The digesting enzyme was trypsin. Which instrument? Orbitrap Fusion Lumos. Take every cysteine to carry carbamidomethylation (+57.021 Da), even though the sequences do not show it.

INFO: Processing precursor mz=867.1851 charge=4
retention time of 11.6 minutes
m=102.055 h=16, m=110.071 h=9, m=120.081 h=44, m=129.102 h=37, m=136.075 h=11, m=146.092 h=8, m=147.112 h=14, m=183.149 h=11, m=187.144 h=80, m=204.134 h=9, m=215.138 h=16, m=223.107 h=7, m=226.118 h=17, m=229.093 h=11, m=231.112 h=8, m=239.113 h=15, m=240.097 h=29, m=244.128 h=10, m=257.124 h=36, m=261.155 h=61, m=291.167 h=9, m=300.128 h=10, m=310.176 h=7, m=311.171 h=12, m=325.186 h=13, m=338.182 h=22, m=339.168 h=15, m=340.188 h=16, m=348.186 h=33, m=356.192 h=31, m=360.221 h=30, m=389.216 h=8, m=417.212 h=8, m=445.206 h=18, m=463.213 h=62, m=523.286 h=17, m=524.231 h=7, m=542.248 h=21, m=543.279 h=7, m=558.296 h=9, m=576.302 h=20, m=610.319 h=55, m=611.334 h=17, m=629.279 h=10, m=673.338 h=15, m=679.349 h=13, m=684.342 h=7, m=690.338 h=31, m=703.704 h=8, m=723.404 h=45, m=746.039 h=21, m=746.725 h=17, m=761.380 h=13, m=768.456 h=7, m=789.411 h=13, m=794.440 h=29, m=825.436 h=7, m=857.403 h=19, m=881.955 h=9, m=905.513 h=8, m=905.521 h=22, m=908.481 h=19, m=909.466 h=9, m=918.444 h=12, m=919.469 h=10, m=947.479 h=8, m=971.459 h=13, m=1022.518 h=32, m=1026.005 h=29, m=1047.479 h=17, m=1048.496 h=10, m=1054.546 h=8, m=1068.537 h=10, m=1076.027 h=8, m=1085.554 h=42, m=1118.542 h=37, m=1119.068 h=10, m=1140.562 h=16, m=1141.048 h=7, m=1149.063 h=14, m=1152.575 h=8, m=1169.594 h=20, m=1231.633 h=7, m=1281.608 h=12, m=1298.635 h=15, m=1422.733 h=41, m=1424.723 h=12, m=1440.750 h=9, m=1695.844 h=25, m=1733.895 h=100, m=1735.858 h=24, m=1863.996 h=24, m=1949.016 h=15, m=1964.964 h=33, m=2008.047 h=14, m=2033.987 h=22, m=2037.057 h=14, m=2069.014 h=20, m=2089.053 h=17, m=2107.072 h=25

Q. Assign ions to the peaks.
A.
  102.06 imm(E)
  120.08 imm(F)
  129.10 y_1-H2O
  136.08 imm(Y)
  147.11 y_1
  226.12 PQ internal
  229.09 NN internal
  239.11 b_2-H2O
  240.10 b_2-NH3
  244.13 y_2-NH3
  257.12 b_2
  261.16 y_2
  300.13 NNA internal
  325.19 QVP internal
  338.18 b_3-H2O
  339.17 b_3-NH3
  340.19 PLE internal
  356.19 b_3
  360.22 y_3
  389.22 PYK internal
  523.29 y_4
  542.25 PLESD internal
  576.30 y_10-H2O²⁺
  610.32 y_5
  629.28 PLESDS internal
  690.34 b_18³⁺
  723.40 y_6
  761.38 PYKEDK internal
  794.44 y_7
  881.96 b_15-NH3²⁺
  908.48 y_8
  1022.52 y_9
  1026.01 b_18-H2O²⁺
  1076.03 b_19-NH3²⁺
  1118.54 y_20-NH3²⁺
  1140.56 b_20-NH3²⁺
  1149.06 b_20²⁺
  1152.58 y_10-NH3
  1169.59 y_10
  1281.61 y_11-NH3
  1298.64 y_11
  1422.73 b_12-H2O
  1440.75 b_12
  1964.96 b_17-NH3
  2069.01 b_18

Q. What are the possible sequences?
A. QQVPYKEDKPQVPLESDSVEFNNAISYVNK (firm)

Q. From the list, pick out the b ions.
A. b2, b3, b12, b18 and b20.

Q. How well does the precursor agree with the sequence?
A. Computed m/z 867.1848, giving +0.4 ppm error.

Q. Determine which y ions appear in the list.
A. y1, y2, y3, y4, y5, y6, y7, y8, y9, y10 and y11.